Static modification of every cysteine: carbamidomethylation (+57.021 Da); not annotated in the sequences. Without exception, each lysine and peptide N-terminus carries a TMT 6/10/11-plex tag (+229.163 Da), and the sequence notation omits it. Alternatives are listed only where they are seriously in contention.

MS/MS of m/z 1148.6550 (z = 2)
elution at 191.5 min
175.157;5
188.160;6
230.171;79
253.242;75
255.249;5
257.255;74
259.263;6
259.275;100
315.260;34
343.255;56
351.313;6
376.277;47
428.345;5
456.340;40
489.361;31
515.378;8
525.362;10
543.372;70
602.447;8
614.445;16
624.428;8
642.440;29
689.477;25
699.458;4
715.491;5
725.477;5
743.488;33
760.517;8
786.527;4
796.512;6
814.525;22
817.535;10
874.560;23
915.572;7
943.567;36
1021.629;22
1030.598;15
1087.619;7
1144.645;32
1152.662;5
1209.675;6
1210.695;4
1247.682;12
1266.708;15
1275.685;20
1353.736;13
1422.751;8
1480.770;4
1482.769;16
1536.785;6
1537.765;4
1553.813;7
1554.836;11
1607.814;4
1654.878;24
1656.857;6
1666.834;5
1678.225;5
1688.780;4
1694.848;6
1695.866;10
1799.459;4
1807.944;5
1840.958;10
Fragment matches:
| m/z | ion |
|---|---|
| 376.277 | y1 +K |
| 489.361 | y2 +I |
| 602.447 | y3 +I |
| 689.477 | y4 +S |
| 760.517 | y5 +A |
| 817.535 | y6 +G |
| 874.560 | y7 +G |
| 1021.629 | y8 +F |
| 1152.662 | y9 +M |
| 1209.675 | y10 +G |
| 1266.708 | y11 +G |
| 1353.736 | y12 +S |
| 1482.769 | y13 +E |
| 1553.813 | y14 +A |
| 1654.878 | y15 +T |
| 1840.958 | y17 +SV |
| 343.255 | b1 +L |
| 456.340 | b2 +L |
| 543.372 | b3 +S |
| 642.440 | b4 +V |
| 743.488 | b5 +T |
| 814.525 | b6 +A |
| 943.567 | b7 +E |
| 1030.598 | b8 +S |
| 1087.619 | b9 +G |
| 1144.645 | b10 +G |
| 1275.685 | b11 +M |
| 1422.751 | b12 +F |
| 1536.785 | b14 +GG |
| 1607.814 | b15 +A |
| 1694.848 | b16 +S |
| 1807.944 | b17 +I |
| 525.362 | b3-H2O |
| 624.428 | b4-H2O |
| 725.477 | b5-H2O |
| 796.512 | b6-H2O |
| 315.260 | a1 |
| 428.345 | a2 |
| 515.378 | a3 |
| 614.445 | a4 |
| 715.491 | a5 |
| 786.527 | a6 |
| 915.572 | a7 |
| 1247.682 | a11 |
| 230.171 | whole tag |
| 1695.866 | b16 13C |
Candidate: LLSVTAESGGMFGGASIIK (99%)
Modifications: only the fixed ones | Elemental formula: C97[13C]8H176N22[15N]2O30S | Theoretical neutral mass: 2295.2914 Da | Bond coverage: 18 of 18 | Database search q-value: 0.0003 | Species: Mytilus galloprovincialis | Observed mass: 2295.295 Da

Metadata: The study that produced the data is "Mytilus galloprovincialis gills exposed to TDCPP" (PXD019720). The analysed material came from Mytilus galloprovincialis. Experimental condition: run type: fraction series; material: gills; mixed conditions: control, solvent control (acetone) and TDCPP 10 µg/L at 7 and 28 days; extract: high pH reversed-phase peptide fraction; fraction: fraction 8. Enzyme used for proteolysis: trypsin. Instrument | LTQ Orbitrap Elite.